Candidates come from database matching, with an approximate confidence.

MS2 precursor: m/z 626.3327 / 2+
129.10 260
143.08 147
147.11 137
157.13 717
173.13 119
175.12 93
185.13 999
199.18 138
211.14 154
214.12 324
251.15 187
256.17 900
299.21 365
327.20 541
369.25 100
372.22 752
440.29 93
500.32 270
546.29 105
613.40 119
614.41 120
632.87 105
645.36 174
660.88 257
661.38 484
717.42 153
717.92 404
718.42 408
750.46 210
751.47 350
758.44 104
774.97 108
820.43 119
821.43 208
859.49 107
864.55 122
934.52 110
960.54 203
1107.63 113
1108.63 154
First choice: QYTTLVELER
Probability: 90%
Calculated monoisotopic mass: 1250.6507 Da | Explained intensity: 7% | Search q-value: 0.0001 | Protein: Centrosomal protein of 290 kDa (CEP290, O15078) | Organism: Homo sapiens | Residues whose order the peaks leave open: Q1-Y2, E7-E9
Peak assignments:
| m/z | ion |
|---|---|
| 175.12 | y1 |
| 546.29 | y4 |
| 645.36 | y5 |
| 758.44 | y6 |
| 859.49 | y7 |
| 960.54 | y8 |

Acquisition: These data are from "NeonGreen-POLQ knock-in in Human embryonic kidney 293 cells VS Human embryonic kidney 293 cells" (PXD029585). Organism(s): Homo sapiens. Conditions of this sample: strain: HEK-293T; material: nuclear extract; extract: mNeonGreen-Trap immunoprecipitation. Peptides were generated by digestion with trypsin. Instrument = Orbitrap Exploris 480; fragmentation = HCD.